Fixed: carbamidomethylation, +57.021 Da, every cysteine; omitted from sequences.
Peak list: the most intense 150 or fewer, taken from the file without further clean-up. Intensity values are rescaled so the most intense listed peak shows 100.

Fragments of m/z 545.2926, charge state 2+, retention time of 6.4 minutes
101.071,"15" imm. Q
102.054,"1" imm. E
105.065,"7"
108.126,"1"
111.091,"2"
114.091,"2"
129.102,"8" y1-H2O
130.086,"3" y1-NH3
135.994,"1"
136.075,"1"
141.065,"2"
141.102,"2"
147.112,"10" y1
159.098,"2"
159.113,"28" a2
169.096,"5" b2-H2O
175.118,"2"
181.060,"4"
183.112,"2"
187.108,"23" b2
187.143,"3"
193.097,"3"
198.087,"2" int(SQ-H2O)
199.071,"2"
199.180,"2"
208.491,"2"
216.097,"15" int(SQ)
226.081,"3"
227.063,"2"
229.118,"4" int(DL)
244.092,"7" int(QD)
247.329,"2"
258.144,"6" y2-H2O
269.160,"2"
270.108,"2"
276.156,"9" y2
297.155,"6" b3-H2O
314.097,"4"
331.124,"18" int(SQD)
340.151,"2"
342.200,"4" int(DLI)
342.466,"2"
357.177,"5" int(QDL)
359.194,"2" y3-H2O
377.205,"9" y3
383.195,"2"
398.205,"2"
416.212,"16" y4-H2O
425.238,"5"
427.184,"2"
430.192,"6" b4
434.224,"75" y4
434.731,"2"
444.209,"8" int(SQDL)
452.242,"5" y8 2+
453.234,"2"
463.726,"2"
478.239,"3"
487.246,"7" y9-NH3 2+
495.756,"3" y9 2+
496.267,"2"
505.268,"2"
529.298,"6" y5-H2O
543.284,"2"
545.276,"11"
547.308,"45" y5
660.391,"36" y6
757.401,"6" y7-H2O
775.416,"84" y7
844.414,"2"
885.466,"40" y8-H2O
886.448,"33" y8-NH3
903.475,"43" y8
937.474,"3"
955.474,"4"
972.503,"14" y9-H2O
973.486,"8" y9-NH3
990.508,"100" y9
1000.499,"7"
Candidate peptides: {"VSQDLIGTEK": "very high"}
Molecular formula: C46H80N12O18; Theoretical neutral mass: 1088.5714 Da; Intensity explained: 86%; Backbone bonds with an ion: 9 of 9; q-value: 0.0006; Precursor neutral mass: 1088.571 Da; Residues the ladder does not order: none

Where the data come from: Digestion of the proteins employed trypsin. Instrument of acquisition: Orbitrap Fusion Lumos.